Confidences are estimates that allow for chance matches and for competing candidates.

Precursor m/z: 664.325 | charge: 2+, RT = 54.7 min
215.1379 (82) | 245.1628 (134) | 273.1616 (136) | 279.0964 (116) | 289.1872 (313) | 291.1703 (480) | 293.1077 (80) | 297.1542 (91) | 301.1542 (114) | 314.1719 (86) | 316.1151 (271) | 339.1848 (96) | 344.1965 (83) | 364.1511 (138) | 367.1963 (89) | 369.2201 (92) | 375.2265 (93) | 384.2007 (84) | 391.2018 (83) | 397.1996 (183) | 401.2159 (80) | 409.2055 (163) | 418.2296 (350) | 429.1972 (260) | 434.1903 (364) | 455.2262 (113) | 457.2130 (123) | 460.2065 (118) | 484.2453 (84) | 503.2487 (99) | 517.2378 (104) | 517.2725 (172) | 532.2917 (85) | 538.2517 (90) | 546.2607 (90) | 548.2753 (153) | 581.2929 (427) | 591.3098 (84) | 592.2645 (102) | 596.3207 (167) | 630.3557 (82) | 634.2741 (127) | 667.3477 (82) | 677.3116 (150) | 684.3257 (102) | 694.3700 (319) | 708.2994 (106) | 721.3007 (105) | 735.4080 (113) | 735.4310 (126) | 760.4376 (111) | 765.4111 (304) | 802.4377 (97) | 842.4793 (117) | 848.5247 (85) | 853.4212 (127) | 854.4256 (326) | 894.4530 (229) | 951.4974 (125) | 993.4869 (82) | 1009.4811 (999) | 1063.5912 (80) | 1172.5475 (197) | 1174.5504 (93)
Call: (ac)-LYDEALYEAAK
Confidence in the match: 0.90
Could also be: nothing close
Molecular formula: C61H90N12O21
Calculated monoisotopic mass: 1326.6343 Da
Share of listed intensity explained: 49%
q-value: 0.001
Precursor neutral mass: 1326.635 Da
Residues whose order the peaks leave open: A9-K11
Explained peaks:
| m/z | ion |
|---|---|
| 289.19 | y3 |
| 418.23 | y4 |
| 581.29 | y5 |
| 694.37 | y6 |
| 765.41 | y7 |
| 894.45 | y8 |
| 1009.48 | y9 |
| 1172.55 | y10 |
| 434.19 | b3 |
| 634.27 | b5 |
| 301.15 | b2-H2O |
| 291.17 | a2 |
| 279.10 | YD internal |
| 314.17 | EAL internal |
| 316.12 | DEA internal |
| 364.15 | YEA internal |
| 429.20 | DEAL internal |

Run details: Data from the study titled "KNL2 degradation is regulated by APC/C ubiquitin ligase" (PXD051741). Source species: Arabidopsis thaliana. Sample details: extract: IgG bead affinity purification, in-gel tryptic digest. Proteolysis: trypsin. Instrument of acquisition: maXis.